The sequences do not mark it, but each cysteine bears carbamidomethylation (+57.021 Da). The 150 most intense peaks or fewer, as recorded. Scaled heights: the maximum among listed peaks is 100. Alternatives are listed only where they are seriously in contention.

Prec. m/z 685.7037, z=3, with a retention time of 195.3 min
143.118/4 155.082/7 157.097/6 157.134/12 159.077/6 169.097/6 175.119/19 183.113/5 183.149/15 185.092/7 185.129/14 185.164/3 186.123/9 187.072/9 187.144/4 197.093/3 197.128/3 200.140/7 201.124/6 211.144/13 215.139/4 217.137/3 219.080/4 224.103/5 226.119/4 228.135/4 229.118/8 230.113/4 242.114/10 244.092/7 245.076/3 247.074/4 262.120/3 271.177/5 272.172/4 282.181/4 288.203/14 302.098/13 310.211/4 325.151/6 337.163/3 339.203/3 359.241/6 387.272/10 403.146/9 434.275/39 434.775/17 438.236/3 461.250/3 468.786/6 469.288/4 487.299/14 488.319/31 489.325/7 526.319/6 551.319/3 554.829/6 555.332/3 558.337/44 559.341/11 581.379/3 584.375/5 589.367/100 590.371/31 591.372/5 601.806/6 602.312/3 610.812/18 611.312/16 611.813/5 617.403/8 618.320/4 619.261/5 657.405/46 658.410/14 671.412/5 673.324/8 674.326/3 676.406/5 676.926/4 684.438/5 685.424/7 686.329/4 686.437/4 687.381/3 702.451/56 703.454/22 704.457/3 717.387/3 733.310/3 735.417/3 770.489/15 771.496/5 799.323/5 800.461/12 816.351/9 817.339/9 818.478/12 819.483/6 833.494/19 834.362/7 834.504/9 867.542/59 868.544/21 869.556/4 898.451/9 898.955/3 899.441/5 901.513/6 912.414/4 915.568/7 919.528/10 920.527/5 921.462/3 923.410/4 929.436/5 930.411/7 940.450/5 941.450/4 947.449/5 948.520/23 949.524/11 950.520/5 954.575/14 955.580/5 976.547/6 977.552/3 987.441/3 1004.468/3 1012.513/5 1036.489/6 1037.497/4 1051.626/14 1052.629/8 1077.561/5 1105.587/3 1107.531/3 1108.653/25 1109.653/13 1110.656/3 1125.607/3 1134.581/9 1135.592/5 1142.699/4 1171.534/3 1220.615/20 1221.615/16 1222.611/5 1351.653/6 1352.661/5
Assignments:
175.119  y1
288.203  y2
359.241  y3
487.299  y4
558.337  y5
657.405  y6
770.489  y7
867.542  y8
434.275  y8^2+
954.575  y9
1051.626  y10
526.319  y10^2+
1108.653  y11
554.829  y11^2+
229.118  b2
733.310  b6
834.362  b7
947.449  b8
1004.468  b9
271.177  y2-NH3
469.288  y4-H2O
468.786  y9-H2O^2+
816.351  b7-H2O
817.339  b7-NH3
929.436  b8-H2O
987.441  b9-NH3
1171.534  b11-NH3
201.124  a2
224.103  internal GPS-H2O
242.114  internal GPS
310.211  internal PLV
434.775  y8^2+ isotope
555.332  y11^2+ isotope
559.341  y5 isotope
658.410  y6 isotope
771.496  y7 isotope
868.544  y8 isotope
955.580  y9 isotope
1052.629  y10 isotope
1109.653  y11 isotope
1110.656  y11 2nd isotope
Possible identities:
1. LDFNENTIGPSPLVAQALR (almost certain)
Modifications: none
Calculated mass: 2054.0797 Da
Precursor error: +4.7 ppm
Observed mass: 2054.089 Da

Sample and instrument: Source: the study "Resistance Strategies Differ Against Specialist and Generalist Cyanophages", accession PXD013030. The sample: organism: Synechococcus; treatment: cyanophage infection. Proteolytic enzyme: trypsin. Instrument used: Q Exactive. Fragmentation used: HCD.